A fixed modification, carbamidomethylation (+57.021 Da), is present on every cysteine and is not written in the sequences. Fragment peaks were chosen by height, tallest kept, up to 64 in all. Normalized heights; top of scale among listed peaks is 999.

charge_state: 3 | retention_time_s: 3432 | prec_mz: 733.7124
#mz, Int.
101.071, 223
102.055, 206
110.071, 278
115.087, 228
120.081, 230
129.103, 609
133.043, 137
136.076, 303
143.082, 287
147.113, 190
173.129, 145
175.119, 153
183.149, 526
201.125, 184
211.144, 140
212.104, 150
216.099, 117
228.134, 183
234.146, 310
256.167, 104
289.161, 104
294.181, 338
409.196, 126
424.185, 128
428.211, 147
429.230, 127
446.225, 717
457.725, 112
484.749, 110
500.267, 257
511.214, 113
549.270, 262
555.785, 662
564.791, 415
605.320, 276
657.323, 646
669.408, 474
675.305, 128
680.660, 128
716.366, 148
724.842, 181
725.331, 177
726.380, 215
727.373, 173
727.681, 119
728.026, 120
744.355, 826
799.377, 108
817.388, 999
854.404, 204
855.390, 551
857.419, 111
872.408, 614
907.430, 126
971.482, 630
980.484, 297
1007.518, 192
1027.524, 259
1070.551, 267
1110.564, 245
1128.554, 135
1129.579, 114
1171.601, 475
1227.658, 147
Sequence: AALGKDTCPITVVQSPNPN[Deamidated]SK at M+1
Estimated confidence: fairly high
Calculated monoisotopic mass: 2197.1049 Da | Matched intensity: 70% | Cleavages seen: 13 of 20 | Order not shown by the fragments: G4-C8, P16-N17, P18-N19
Identified fragments: 101.071 -> immonium Q, 115.087 -> a2, 129.103 -> y1-H2O, 133.043 -> immonium C(cam), 143.082 -> b2, 147.113 -> y1, 173.129 -> internal-TV-CO, 183.149 -> internal-PI-CO, 201.125 -> internal-TV, 211.144 -> internal-PI, 212.104 -> internal-PN, 216.099 -> internal-QS, 228.134 -> internal-VQ, 234.146 -> y2, 256.167 -> b3, 409.196 -> b8²⁺, 424.185 -> internal-PNPN[Deamidated], 428.211 -> y4-H2O, 446.225 -> y4, 457.725 -> b9²⁺, 511.214 -> internal-PNPN[Deamidated]S, 555.785 -> b11-H2O²⁺, 564.791 -> b11²⁺, 605.320 -> b12-H2O²⁺, 657.323 -> y6, 727.373 -> parent-H2O³⁺, 744.355 -> y7, 799.377 -> b8-H2O, 817.388 -> b8, 854.404 -> y8-H2O, 855.390 -> y8-NH3, 872.408 -> y8, 971.482 -> y9, 1027.524 -> b10, 1070.551 -> y10, 1110.564 -> b11-H2O, 1171.601 -> y11

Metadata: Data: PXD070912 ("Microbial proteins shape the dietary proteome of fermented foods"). Sample conditions: material: tempeh; extract: SDS lysate, S-Trap tryptic peptides. The proteins underwent trypsin digestion. Acquisition details: instrument Orbitrap Exploris 480, fragmentation HCD.